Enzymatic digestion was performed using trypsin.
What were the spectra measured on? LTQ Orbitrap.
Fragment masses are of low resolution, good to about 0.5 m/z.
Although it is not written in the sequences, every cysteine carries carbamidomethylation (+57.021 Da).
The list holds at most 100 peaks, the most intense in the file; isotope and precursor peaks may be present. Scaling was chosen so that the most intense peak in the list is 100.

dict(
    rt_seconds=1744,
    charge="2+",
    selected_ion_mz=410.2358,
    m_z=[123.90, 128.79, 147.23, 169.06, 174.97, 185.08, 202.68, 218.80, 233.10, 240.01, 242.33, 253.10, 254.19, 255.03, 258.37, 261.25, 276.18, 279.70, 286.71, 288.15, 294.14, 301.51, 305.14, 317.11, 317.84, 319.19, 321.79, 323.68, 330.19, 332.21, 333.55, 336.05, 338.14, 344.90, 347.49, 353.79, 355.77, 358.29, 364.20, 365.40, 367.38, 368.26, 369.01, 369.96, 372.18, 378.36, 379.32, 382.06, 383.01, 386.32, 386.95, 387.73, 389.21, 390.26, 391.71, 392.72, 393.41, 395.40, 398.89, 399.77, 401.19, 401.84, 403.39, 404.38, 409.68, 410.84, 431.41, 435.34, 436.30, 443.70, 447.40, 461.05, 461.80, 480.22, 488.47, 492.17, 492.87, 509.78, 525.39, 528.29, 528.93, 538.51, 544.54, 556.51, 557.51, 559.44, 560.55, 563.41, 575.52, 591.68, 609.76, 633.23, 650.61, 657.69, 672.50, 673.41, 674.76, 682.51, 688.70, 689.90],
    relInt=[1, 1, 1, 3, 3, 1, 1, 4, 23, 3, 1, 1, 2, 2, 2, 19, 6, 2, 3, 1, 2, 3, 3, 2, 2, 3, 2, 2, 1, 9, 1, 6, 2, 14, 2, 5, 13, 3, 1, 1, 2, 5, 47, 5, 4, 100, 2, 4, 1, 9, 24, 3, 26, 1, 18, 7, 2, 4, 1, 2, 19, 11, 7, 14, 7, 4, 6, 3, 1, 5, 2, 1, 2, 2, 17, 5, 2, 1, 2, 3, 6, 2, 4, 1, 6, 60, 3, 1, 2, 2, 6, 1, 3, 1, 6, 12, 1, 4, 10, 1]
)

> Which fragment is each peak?
y2 = 276.18, y3 = 389.21, y4 = 488.47, y5 = 559.44, y6 = 672.50, b2 = 261.25, b3 = 332.21, b4 = 431.41, b6 = 673.41, a2 = 233.10, precursor-H2O^2 = 401.19, y3 iso1 = 390.26, y5 iso1 = 560.55

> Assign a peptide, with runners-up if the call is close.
{"M[+15.9949]LAVLEK": 0.99}